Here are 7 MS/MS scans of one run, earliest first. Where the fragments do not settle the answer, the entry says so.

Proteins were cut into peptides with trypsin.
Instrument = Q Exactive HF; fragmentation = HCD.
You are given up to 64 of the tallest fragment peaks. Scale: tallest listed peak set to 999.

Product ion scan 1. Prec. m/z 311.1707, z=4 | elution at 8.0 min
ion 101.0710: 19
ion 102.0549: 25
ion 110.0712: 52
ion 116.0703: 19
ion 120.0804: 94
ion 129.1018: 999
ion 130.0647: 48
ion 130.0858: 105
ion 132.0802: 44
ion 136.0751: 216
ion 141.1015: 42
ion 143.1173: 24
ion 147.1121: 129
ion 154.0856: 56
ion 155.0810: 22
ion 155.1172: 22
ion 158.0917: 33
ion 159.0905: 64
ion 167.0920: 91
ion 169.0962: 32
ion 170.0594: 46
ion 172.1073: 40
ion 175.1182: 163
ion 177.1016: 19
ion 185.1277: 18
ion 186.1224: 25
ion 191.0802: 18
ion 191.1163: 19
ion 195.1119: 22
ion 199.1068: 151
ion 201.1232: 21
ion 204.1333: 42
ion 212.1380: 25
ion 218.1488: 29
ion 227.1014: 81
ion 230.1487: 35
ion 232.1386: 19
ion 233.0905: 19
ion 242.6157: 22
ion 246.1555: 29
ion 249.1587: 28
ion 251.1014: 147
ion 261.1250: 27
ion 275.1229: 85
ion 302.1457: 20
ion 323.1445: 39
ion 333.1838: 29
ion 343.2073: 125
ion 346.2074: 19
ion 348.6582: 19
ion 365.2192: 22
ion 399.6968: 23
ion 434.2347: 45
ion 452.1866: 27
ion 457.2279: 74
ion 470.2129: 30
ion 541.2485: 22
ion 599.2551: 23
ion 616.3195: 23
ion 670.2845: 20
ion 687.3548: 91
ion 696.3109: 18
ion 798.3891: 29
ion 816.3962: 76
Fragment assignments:
mz,ion
147.1121,y1+ +K
218.1488,y2+ +A
365.2192,y3+ +F
616.3195,y5+ +GH(+57.02)
687.3548,y6+ +A
816.3962,y7+ +E
457.2279,y8++ +P
201.1232,b2+ +VT
129.1018,y1-H2O+
130.0858,y1-NH3+
798.3891,y7-H2O+
399.6968,y7-H2O++
333.1838,b7-H2O++
102.0549,E immonium
110.0712,H immonium
120.0804,F immonium
Sequence: VTKPEAGH(+57.02)FAK
Posterior probability: 75%

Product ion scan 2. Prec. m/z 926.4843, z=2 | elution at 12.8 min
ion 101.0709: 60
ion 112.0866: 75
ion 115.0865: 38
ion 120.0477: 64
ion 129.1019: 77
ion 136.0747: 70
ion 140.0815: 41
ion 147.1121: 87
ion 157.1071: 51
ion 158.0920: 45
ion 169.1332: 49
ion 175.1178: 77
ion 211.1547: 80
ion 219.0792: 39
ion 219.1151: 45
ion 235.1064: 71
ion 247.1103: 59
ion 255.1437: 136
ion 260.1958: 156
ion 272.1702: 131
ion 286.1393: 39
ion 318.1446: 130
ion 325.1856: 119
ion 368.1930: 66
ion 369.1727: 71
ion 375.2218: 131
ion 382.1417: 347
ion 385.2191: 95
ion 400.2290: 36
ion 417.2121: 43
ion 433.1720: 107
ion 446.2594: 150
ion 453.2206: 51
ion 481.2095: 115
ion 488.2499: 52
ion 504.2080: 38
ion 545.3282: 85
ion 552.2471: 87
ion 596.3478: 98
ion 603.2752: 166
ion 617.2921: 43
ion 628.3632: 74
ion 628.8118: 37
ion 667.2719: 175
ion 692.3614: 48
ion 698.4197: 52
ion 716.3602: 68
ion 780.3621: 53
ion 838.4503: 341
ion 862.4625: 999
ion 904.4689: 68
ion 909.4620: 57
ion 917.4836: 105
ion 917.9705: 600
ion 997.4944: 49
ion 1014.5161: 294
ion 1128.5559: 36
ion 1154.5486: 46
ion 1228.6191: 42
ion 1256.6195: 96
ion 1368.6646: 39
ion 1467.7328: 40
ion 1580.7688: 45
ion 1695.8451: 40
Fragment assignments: none made
Sequence: not identified

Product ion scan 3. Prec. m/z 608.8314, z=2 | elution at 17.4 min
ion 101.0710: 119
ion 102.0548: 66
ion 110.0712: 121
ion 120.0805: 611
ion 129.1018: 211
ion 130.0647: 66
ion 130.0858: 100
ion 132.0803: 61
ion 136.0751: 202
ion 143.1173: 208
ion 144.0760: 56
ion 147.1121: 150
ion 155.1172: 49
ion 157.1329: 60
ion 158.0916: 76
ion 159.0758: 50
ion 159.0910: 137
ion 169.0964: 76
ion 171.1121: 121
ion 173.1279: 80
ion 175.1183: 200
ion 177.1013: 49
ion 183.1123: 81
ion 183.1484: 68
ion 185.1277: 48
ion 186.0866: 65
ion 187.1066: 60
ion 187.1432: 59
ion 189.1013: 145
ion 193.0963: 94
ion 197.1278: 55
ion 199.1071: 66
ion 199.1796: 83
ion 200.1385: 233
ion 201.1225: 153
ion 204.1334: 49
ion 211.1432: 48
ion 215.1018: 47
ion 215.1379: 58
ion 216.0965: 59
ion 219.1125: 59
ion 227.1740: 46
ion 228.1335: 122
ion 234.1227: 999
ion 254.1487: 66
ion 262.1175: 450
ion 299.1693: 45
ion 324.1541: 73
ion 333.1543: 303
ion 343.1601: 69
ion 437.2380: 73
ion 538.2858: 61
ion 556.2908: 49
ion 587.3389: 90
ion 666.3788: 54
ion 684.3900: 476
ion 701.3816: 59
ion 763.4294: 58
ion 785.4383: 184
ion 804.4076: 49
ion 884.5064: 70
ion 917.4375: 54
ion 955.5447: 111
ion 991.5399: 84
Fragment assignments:
mz,ion
147.1121,y1+ +K
587.3389,y5+
684.3900,y6+ +P
785.4383,y7+ +T
884.5064,y8+ +V
955.5447,y9+ +A
262.1175,b2+ +(+57.02)-GF
333.1543,b3+ +A
129.1018,y1-H2O+
130.0858,y1-NH3+
666.3788,y6-H2O+
234.1227,a2+
143.1173,internal AV-CO
171.1121,internal AV
173.1279,internal VT-CO
183.1123,internal VT-H2O
187.1432,internal LT-CO
197.1278,internal LT-H2O
199.1071,internal TP
201.1225,internal VT
215.1379,internal LT
219.1125,internal FA
324.1541,internal PPE
437.2380,internal PPEL
538.2858,internal PPELT
102.0548,E immonium
120.0805,F immonium
Sequence: (+57.02)-GFAVTPPELTK
Posterior probability: 65%

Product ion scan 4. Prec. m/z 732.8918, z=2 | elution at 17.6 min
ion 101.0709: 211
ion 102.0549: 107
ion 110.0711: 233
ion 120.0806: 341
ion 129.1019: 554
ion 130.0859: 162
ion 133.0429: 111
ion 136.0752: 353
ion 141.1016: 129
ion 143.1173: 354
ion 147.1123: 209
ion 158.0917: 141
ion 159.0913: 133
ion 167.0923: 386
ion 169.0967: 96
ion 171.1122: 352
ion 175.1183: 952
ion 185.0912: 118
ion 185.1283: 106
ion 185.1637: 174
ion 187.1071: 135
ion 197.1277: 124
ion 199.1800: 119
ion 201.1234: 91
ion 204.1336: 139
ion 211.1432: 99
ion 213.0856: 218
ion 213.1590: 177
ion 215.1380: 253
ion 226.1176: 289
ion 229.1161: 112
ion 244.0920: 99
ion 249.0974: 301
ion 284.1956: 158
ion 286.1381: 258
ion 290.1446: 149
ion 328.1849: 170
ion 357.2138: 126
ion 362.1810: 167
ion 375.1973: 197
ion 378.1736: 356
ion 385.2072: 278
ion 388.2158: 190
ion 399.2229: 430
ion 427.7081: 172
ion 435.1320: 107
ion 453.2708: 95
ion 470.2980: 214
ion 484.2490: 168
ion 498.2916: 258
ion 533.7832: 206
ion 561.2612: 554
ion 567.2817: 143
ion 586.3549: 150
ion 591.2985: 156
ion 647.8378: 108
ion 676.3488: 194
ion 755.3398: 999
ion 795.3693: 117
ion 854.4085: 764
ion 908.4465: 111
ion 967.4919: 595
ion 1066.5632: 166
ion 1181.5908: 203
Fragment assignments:
mz,ion
175.1183,y1+ +R
375.1973,y3+ +AE
561.2612,y5+ +GE
755.3398,y6+ +H(+57.02)
378.1736,y6++
854.4085,y7+ +V
427.7081,y7++
967.4919,y8+ +L
484.2490,y8++
1066.5632,y9+ +V
533.7832,y9++
1181.5908,y10+ +D
591.2985,y10++
647.8378,y11++ +L
676.3488,y12++ +G
171.1122,b2+ +LG
284.1956,b3+ +L
399.2229,b4+ +D
498.2916,b5+ +V
158.0917,y1-NH3+
143.1173,a2+
470.2980,a5+
185.1637,internal VL-CO
201.1234,internal LD-CO
213.1590,internal VL
229.1161,internal LD
286.1381,internal GLD
328.1849,internal LDV
385.2072,internal GLDV
102.0549,E immonium
110.0711,H immonium
Sequence: LGLDVLVH(+57.02)GEAER
Posterior probability: 75%

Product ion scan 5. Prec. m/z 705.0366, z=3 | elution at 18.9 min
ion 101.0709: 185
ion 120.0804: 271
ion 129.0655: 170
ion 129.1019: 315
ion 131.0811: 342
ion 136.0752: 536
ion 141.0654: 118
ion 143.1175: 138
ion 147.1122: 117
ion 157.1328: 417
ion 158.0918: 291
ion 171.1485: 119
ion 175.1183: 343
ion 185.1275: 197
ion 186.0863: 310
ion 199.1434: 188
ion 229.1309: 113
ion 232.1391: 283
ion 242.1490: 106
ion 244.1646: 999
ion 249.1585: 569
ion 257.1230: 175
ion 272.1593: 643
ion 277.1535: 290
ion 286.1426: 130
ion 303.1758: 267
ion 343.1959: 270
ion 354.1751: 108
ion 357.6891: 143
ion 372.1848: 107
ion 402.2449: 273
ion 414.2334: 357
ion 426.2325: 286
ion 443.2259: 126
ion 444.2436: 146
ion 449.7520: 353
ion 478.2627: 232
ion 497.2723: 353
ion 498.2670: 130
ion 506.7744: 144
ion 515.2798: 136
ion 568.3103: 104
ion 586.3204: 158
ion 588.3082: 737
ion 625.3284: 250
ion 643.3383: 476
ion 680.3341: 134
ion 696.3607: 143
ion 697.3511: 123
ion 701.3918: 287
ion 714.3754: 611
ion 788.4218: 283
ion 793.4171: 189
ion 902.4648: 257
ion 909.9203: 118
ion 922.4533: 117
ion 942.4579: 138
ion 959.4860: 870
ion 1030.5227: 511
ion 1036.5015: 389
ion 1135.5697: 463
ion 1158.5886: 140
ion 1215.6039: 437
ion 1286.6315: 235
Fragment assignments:
mz,ion
175.1183,y1+ +R
232.1391,y2+ +G
303.1758,y3+ +A
402.2449,y4+ +V
588.3082,y6+ +GE
701.3918,y7+ +I
788.4218,y8+ +S
902.4648,y9+ +N
959.4860,y10+ +G
1030.5227,y11+ +A
1158.5886,y13+ +GA
1215.6039,y14+ +G
1286.6315,y15+ +A
272.1593,b2+ +(+57.02)-TL
343.1959,b3+ +A
444.2436,b4+ +T
515.2798,b5+ +A
586.3204,b6+ +A
643.3383,b7+ +G
714.3754,b8+ +A
158.0918,y1-NH3+
286.1426,y6-NH3++
443.2259,y9-NH3++
942.4579,y10-NH3+
426.2325,b4-H2O+
497.2723,b5-H2O+
568.3103,b6-H2O+
625.3284,b7-H2O+
696.3607,b8-H2O+
131.0811,a1+
244.1646,a2+
101.0709,internal AG-CO
129.0655,internal AG
157.1328,internal LA-CO
185.1275,internal LA
186.0863,internal AGG
242.1490,internal GAI
257.1230,internal AGGA
372.1848,internal GNSI
Sequence: (+57.02)-TLATAAGAIAGGAAGNSIGEVAGR
Posterior probability: 55%

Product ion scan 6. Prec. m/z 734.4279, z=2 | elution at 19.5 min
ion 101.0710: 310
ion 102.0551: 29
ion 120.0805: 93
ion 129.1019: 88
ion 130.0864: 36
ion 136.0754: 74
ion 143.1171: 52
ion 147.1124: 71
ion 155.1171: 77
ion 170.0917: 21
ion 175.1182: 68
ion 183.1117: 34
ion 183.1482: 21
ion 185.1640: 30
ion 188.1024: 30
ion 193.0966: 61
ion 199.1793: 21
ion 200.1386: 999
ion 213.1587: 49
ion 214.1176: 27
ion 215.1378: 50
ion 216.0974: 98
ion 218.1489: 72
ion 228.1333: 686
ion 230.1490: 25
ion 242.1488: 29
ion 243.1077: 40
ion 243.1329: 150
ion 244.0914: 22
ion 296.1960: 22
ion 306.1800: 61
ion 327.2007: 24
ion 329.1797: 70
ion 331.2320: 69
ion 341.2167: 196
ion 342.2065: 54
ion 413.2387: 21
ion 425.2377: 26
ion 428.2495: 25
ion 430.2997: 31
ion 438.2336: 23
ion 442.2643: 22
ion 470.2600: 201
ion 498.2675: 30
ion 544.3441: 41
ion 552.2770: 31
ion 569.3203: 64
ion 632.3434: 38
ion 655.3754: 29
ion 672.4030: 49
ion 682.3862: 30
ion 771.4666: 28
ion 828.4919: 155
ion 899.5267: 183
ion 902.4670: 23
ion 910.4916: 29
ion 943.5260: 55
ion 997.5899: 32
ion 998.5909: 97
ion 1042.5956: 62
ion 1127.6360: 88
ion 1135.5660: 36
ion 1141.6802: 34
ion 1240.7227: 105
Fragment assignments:
mz,ion
147.1124,y1+ +K
218.1489,y2+ +A
331.2320,y3+ +L
430.2997,y4+ +V
544.3441,y5+ +N
672.4030,y6+ +Q
771.4666,y7+ +V
828.4919,y8+ +G
899.5267,y9+ +A
998.5909,y10+ +V
1127.6360,y11+ +E
1240.7227,y12+ +L
228.1333,b2+ +(+57.02)-AV
341.2167,b3+ +L
470.2600,b4+ +E
569.3203,b5+ +V
129.1019,y1-H2O+
130.0864,y1-NH3+
655.3754,y6-NH3+
101.0710,a1+
200.1386,a2+
442.2643,a4+
185.1640,internal VL-CO
213.1587,internal VL
214.1176,internal NV
215.1378,internal LE-CO
243.1077,internal QN
243.1329,internal LE
327.2007,internal NVL
413.2387,internal LEVA
102.0551,E immonium
Sequence: (+57.02)-AVLEVAGVQNVLAK
Posterior probability: 75%

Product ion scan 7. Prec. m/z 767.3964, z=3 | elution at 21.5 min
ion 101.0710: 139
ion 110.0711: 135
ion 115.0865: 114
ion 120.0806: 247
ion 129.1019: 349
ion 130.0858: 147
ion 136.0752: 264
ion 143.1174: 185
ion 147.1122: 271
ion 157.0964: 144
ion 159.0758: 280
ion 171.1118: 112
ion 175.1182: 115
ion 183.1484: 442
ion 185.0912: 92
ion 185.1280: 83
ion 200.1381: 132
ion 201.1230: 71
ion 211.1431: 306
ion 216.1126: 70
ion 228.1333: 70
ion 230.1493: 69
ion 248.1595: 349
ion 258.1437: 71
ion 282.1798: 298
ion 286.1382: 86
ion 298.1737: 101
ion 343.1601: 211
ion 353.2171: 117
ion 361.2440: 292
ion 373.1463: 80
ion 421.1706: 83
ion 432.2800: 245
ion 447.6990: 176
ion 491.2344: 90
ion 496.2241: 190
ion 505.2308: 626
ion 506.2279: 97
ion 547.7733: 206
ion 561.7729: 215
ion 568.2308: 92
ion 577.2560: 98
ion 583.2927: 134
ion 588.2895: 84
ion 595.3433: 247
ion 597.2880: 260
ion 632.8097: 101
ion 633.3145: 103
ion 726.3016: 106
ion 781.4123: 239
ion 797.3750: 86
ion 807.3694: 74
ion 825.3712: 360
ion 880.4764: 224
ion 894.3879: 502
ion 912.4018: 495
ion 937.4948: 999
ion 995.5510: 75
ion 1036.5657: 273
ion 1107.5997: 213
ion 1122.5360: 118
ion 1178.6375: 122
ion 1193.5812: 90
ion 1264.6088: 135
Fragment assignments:
mz,ion
147.1122,y1+ +K
248.1595,y2+ +T
361.2440,y3+ +L
432.2800,y4+ +A
595.3433,y5+ +Y
298.1737,y5++
781.4123,y6+ +E(+57.02)
880.4764,y7+ +V
937.4948,y8+ +G
1036.5657,y9+ +V
1107.5997,y10+ +A
1178.6375,y11+ +A
201.1230,b2+ +LS
568.2308,b5+ +DHD
726.3016,b7+ +TG
825.3712,b8+ +V
912.4018,b9+ +S
505.2308,b10++ +P
1122.5360,b11+ +L
561.7729,b11++
1193.5812,b12+ +A
597.2880,b12++
1264.6088,b13+ +A
632.8097,b13++
129.1019,y1-H2O+
130.0858,y1-NH3+
230.1493,y2-H2O+
894.3879,b9-H2O+
447.6990,b9-H2O++
496.2241,b10-H2O++
588.2895,b12-H2O++
797.3750,a8+
143.1174,internal AV-CO
157.0964,internal GV
159.0758,internal TG
171.1118,internal AV
183.1484,internal PL-CO
185.0912,internal SP
185.1280,internal LA
211.1431,internal PL
228.1333,internal AVG
258.1437,internal TGV
282.1798,internal PLA
286.1382,internal VE(+57.02)
343.1601,internal GVE(+57.02)
353.2171,internal PLAA
421.1706,internal E(+57.02)YA
110.0711,H immonium
136.0752,Y immonium
633.3145,b13++ M+1
Sequence: LSDHDTGVSPLAAVGVE(+57.02)YALTK
Posterior probability: 90%
Calculated monoisotopic mass: 2299.1696 Da; Order taken from the database: L1-S2, D3-D5, T6-G7